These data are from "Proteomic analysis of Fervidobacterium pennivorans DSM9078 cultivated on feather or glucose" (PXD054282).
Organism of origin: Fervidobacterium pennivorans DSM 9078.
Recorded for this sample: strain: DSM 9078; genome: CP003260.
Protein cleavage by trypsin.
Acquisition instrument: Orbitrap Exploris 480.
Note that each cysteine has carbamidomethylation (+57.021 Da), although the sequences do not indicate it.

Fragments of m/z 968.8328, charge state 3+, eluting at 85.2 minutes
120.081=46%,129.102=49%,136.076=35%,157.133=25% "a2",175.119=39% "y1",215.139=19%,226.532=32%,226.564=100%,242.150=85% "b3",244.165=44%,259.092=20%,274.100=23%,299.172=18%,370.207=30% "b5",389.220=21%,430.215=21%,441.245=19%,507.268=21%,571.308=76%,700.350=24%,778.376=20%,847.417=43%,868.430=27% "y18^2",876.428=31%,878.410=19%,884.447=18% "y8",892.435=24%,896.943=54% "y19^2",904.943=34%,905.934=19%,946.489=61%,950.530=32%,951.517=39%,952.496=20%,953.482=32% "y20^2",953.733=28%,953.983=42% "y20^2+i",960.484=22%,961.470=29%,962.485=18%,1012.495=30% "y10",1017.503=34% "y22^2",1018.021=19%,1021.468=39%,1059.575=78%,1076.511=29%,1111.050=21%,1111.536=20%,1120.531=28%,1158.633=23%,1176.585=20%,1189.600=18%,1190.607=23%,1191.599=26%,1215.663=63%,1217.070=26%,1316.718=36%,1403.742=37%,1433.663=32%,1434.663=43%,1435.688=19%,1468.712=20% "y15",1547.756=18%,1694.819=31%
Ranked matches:
1. AIGAGLAM(ox)GIGAIGPGIGEGNVGAHAMDAIAR [90%]
Mods: oxidation on M8; Precursor mass error: +0.7 ppm; Bonds covered: 10 of 31; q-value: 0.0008; Protein match: ATP synthase subunit c (atpE, H9UB90); Location: 22-53; Taxon: Fervidobacterium pennivorans; Measured neutral mass: 2903.477 Da; Order taken from the database: A1-G3, A4-G5, L6-I10, G11-A12, P15-I17, G18-V22, G23-A24, H25-A31